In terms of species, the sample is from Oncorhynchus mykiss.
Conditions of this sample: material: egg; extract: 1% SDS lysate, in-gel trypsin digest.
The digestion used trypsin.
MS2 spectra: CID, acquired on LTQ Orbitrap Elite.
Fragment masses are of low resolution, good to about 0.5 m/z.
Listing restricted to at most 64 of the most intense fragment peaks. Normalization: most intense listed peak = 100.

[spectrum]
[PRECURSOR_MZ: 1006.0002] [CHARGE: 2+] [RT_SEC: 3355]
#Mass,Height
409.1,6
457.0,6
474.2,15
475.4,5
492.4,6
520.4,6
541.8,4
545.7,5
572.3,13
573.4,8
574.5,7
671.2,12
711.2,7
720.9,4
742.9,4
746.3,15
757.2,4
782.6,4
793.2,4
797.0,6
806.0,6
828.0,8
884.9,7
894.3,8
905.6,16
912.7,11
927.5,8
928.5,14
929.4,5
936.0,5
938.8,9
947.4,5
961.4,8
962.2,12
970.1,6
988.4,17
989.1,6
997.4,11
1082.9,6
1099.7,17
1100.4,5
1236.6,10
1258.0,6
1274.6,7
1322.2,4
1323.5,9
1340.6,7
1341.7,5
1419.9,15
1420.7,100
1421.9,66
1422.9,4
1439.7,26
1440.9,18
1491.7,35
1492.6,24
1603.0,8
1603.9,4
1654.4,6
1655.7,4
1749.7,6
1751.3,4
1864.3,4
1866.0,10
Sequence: GVSLYAPSHGLQ(+0.98)EVYFDK (confidence 95%)
Mods: deamidation on Q12
Molecular formula: C93H135N21O29
Theoretical neutral mass: 2009.9735 Da
Error: +6.2 ppm
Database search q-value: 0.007
Precursor neutral mass: 2009.986 Da
Stretches of unproven order: G1-L4, G10-E13, F16-K18
Fragment assignments: 409.1 is y(3), 492.4 is a(5), 520.4 is b(5), 572.3 is y(4), 671.2 is y(5) or b(13)^2, 746.3 is y(13)^2, 757.2 is b(8)-H2O, 828.0 is y(14)^2, 912.7 is b(9), 1099.7 is y(9), 1236.6 is y(10), 1323.5 is y(11), 1340.6 is b(13), 1341.7 is b(13) 13C, 1420.7 is y(12), 1421.9 is y(12) 13C, 1439.7 is b(14), 1440.9 is b(14) 13C, 1491.7 is y(13), 1492.6 is y(13) 13C, 1603.0 is b(15), 1603.9 is b(15) 13C